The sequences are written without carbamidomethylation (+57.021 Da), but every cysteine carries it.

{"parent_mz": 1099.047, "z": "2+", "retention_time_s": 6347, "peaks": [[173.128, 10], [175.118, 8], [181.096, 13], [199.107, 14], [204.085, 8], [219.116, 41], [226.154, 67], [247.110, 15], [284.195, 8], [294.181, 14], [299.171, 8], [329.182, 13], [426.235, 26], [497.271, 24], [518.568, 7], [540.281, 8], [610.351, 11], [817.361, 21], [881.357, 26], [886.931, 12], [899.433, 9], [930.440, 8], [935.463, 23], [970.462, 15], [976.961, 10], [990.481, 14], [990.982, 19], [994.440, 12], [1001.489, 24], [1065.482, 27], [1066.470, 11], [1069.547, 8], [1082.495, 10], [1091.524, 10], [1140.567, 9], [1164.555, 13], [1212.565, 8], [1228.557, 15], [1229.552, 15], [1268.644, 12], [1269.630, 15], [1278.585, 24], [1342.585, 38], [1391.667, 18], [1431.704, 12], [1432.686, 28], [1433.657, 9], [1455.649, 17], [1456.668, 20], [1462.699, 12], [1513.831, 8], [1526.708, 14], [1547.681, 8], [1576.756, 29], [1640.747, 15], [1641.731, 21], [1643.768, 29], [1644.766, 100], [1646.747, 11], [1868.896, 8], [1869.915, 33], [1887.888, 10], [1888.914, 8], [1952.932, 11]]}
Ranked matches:
1. TVQPKPDYGAAVAFFEETAR (99%)
Mods: none; Calculated mass: 2196.0851 Da; Explained intensity: 17%; Backbone bonds with an ion: 10 of 19; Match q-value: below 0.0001; Protein: Aminoacylase-1 (ACY1, Q03154); Species: Homo sapiens; Observed mass: 2196.079 Da; Residues whose order the peaks leave open: T1-Q3, P6-D7, G9-A10, F14-A19
Marked peaks: 173.128 (a2), 175.118 (y1), 329.182 (b3), 426.235 (b4), 899.433 (y7), 970.462 (y8), 990.481 (y18-NH3(2+)), 990.982 (y18-NH3(2+) M+1), 1069.547 (y9), 1140.567 (y10), 1268.644 (y12), 1431.704 (y13), 1643.768 (y15), 1868.896 (y17)
Probable co-eluting peptide: M(+15.99)VPTINAINYALGNEM(+15.99)VCR/2 at m/z 1099.52, with 247.110 (b2), 881.357 (y7), 994.440 (y8), 1065.482 (y9), 1342.585 (y11), 1526.708 (y13), 1640.747 (y14)

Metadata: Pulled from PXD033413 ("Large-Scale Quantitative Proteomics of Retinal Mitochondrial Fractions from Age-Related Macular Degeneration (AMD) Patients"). The origin of the sample is Homo sapiens. Sample details: material: retinal pigment epithelium, organelle-enriched fraction; clinical group: no AMD (Minnesota Grading System stage 1). Protease for the digest: trypsin. The peptides were measured on Orbitrap Fusion Lumos.